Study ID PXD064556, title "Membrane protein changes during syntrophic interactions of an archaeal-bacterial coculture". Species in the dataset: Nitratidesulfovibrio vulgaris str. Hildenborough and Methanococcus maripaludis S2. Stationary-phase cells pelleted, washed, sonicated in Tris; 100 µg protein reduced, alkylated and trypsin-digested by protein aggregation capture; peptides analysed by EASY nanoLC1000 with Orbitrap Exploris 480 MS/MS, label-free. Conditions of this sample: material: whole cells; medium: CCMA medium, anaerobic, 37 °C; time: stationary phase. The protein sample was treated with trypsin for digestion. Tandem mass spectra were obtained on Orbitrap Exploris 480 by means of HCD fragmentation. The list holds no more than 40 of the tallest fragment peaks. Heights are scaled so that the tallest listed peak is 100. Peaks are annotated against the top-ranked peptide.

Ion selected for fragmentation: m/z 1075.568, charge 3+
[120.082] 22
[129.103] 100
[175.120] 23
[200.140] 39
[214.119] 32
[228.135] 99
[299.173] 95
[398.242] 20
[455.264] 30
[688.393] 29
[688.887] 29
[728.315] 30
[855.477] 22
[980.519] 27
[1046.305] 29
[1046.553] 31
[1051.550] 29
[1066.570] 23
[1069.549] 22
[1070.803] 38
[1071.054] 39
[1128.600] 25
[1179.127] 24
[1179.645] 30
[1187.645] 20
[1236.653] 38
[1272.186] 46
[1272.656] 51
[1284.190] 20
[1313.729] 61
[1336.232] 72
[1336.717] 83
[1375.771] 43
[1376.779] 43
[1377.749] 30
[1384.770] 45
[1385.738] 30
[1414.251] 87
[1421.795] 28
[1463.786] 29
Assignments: 175.120 (y1); 1313.729 (y12); 1384.770 (y13); 1128.600 (y21^2); 1179.127 (y22^2); 1236.653 (y23^2); 1272.186 (y24^2); 1385.738 (y26^2); 1414.251 (y27^2); 1463.786 (y28^2); 228.135 (b2); 299.173 (b3); 398.242 (b4); 455.264 (b5); 200.140 (a2)
Potential peptides:
* NLAVGVQADTMTEVLQGIAPGEKVVVEGLMR, 90%
Mods: none; Formula: C139H238N38O45S2; Calculated mass: 3223.6945 Da; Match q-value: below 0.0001; Source protein: Efflux transporter, RND family, MFP subunit (DVU_0437, Q72EY1); Residues the ladder does not order: N1-L2, V6-Q7, M11-I18, P20-M30